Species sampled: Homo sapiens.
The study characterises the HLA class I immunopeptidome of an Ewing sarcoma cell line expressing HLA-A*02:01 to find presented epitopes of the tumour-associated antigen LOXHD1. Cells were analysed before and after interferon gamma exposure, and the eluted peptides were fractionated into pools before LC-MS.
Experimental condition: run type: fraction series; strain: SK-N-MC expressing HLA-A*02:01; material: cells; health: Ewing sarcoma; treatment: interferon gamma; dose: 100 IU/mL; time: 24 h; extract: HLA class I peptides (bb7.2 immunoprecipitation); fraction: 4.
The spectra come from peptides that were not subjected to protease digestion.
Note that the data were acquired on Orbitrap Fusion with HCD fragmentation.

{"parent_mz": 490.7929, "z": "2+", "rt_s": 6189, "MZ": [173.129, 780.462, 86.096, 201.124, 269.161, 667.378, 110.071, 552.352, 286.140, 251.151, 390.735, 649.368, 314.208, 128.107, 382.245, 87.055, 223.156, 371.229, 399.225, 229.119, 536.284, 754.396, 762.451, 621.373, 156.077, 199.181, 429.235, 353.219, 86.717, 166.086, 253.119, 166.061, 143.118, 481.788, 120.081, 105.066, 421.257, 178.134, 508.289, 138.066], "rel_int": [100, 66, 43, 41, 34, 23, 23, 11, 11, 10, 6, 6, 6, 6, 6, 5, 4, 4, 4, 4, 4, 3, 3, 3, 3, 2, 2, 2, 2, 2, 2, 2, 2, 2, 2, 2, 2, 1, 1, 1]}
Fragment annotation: y2 +HL (269.161) | y3 +I (382.245) | y5 +GL (552.352) | y6 +D (667.378) | y7 +L (780.462) | y7++ (390.735) | b2 +SI (201.124) | b3 +L (314.208) | b4 +D (429.235) | y2-H2O (251.151) | y6-H2O (649.368) | y7-H2O (762.451) | a2 (173.129) | p-H2O++ (481.788) | int(LD) (229.119) | int(LDG) (286.140) | int(ILDG) (399.225) | int(GLIH) (421.257) | imm(L/I) (86.096) | imm(H) (110.071)
Proposed peptide: SILDGLIHL 99%
Formula: C45H77N11O13
Precursor mass error: +1.0 ppm
Cleavages seen: 5 of 8
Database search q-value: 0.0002
From protein: Importin-9 (IPO9, Q96P70)
Precursor neutral mass: 979.571 Da
Residues whose order the peaks leave open: S1-I2, G5-L6, H8-L9